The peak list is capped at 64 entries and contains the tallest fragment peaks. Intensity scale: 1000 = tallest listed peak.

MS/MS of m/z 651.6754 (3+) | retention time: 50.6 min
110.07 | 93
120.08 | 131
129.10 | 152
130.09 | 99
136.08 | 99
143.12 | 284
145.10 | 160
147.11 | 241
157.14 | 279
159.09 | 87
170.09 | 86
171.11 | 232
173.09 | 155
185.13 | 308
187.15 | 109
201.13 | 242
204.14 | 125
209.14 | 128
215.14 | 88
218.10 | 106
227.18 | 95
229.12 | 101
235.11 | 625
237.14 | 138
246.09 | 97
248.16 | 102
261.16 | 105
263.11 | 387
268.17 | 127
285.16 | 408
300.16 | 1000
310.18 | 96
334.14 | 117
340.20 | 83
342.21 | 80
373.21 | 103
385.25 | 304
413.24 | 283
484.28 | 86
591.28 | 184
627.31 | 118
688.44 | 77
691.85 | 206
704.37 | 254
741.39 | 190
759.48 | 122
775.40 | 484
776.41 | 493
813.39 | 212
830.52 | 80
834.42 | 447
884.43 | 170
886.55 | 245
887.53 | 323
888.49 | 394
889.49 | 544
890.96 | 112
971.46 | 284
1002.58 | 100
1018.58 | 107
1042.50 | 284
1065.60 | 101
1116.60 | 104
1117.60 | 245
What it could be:
1) ATIGEVGNAEH(cam)SLINWGK, 0.30
2) ATIGEVGNAE(cam)HSLINWGK, 0.05
3) other, 0.65
Annotation for the first candidate: 834.42 y15²⁺ | 147.11 y1 | 691.85 y12²⁺ | 741.39 y13²⁺ | 145.10 a2 | 173.09 b2 | 129.10 y1-H2O | 268.17 b3-H2O | 204.14 y2 | 890.96 y16²⁺ | 130.09 y1-NH3 | 110.07 imm. H | 159.09 imm. W

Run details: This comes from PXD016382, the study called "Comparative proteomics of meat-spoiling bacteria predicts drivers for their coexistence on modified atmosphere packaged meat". Recorded for this sample: material: bacterial cells; medium: meat simulation medium; time: exponential growth phase. The peptides come from proteins digested with trypsin. Setup: Q Exactive HF-X, HCD.